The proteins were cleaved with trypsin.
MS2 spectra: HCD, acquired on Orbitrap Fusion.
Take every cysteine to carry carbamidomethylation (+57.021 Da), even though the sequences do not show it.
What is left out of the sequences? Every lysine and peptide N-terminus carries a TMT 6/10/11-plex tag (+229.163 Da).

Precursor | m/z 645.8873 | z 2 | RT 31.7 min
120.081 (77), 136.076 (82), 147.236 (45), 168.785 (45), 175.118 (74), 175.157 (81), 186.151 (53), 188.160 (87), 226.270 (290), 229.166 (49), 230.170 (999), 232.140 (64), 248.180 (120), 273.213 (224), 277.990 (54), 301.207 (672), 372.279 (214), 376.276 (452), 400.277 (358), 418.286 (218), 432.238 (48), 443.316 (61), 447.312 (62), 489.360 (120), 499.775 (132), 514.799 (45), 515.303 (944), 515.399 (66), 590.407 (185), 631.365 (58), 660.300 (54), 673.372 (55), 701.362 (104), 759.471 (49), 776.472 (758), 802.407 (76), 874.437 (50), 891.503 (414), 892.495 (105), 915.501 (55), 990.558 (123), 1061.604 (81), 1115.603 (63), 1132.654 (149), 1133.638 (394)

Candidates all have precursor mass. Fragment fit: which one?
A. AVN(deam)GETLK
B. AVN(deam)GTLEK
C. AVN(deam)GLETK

Best fit: A

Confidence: 99%
Peak annotations: 230.17 (cleaved tag), 273.21 (a(1)), 301.21 (b(1)), 372.28 (a(2)), 376.28 (y(1)), 400.28 (b(2)), 489.36 (y(2)), 515.30 (b(3)), 590.41 (y(3)), 673.37 (a(5)), 701.36 (b(5)), 776.47 (y(5)), 802.41 (b(6)), 891.50 (y(6)), 915.50 (b(7)), 990.56 (y(7))